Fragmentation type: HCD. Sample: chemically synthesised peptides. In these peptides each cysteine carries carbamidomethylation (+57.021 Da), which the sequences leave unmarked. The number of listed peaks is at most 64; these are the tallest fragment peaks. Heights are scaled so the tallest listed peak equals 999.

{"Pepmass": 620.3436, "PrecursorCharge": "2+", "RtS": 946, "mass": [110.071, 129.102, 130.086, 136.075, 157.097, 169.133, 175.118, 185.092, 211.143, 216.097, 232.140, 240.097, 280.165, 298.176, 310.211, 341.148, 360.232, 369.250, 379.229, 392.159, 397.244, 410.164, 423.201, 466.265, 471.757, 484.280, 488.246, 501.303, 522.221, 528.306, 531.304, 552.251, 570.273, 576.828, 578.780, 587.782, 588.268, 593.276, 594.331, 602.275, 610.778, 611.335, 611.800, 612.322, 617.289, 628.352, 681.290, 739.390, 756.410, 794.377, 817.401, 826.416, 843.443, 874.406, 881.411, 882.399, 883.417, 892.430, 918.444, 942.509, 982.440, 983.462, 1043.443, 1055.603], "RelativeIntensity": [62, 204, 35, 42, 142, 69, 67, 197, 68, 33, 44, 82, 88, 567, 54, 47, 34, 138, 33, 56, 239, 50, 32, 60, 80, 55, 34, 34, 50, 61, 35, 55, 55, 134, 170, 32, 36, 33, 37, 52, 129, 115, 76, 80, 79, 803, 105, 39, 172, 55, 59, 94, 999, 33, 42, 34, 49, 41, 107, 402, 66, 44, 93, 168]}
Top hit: SPLVSQPGNKGR
Confidence: 99%
Mods: none
Precursor mass error: -0.4 ppm
Matched intensity: 68%
Precursor neutral mass: 1238.673 Da
Order taken from the database: G8-N9
Marked peaks:
a(2)+: 157.097
y(1)+: 175.118
b(2)+: 185.092
int. PL: 211.143
int. SQ: 216.097
y(2)+: 232.140
b(3)-H2O+: 280.165
b(3)+: 298.176
int. PLV: 310.211
y(3)+: 360.232
a(4)+: 369.250
b(4)-H2O+: 379.229
b(4)+: 397.244
b(5)-H2O+: 466.265
y(9)++: 471.757
b(5)+: 484.280
y(10)++: 528.306
y(5)+: 531.304
y(11)++: 576.828
b(6)-H2O+: 594.331
precursor-H2O++: 611.335
y(6)+: 628.352
y(7)-NH3+: 739.390
y(7)+: 756.410
y(8)-NH3+: 826.416
y(8)+: 843.443
y(9)+: 942.509
y(10)+: 1055.603